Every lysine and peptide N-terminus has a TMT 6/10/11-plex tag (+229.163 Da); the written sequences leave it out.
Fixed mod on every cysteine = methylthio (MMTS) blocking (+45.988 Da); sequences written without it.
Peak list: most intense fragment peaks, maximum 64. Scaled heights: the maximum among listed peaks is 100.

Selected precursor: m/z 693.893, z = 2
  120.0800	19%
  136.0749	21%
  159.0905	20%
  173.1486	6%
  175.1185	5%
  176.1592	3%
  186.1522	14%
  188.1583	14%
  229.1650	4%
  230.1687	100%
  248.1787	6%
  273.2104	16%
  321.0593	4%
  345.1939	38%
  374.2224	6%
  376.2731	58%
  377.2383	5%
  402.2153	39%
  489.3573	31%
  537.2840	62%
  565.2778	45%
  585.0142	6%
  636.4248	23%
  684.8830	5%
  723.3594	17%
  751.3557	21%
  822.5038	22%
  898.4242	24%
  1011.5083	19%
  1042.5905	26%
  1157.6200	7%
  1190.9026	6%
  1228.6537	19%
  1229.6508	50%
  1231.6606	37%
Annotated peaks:
mz,ion
230.1687,intact tag
537.2840,a3
376.2731,y1
565.2778,b3
402.2153,b2
345.1939,b1
489.3573,y2
1042.5905,y6
898.4242,b5
636.4248,y3
822.5038,y4
751.3557,b4
136.0749,Y immonium
159.0905,W immonium
120.0800,F immonium
1011.5083,b6
723.3594,a4
374.2224,a2
684.8830,parent-H2O^2
Match: DGYWFLK (almost certain, 99%)
Molecular formula: C63[13C]8H101N11[15N]2O15 | Share of listed intensity explained: 75% | Bonds covered: 6 of 6 | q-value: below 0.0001 | Order taken from the database: none

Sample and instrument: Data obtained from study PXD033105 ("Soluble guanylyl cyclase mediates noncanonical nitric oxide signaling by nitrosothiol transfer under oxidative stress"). The study's record names Mus musculus and Rattus norvegicus. Proteins were subjected to digestion with trypsin. The data come from Q Exactive HF.